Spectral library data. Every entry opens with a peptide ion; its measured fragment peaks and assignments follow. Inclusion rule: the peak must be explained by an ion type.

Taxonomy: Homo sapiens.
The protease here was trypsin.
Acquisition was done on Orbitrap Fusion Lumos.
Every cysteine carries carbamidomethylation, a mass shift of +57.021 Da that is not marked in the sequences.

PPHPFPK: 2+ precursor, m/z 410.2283
101.11	3	immonium K
110.07	60	immonium H
120.08	3	immonium F
129.10	56	y1-H2O
130.09	12	y1-NH3
147.11	27	y1
167.12	3	a2
195.11	13	b2
207.12	7	PH-CO internal
217.13	6	PF-CO internal
226.15	21	y2-H2O
235.12	53	PH internal
244.17	100	y2
245.13	5	PF internal
288.65	3	b5++
313.18	25	y5++
332.17	15	b3
361.70	18	y6++
382.19	11	HPF internal
391.23	7	y3
429.22	8	b4
479.24	22	PHPF internal
488.29	63	y4
548.30	23	a5
576.29	39	b5
625.34	8	y5
722.40	25	y6
Confidence: 0.99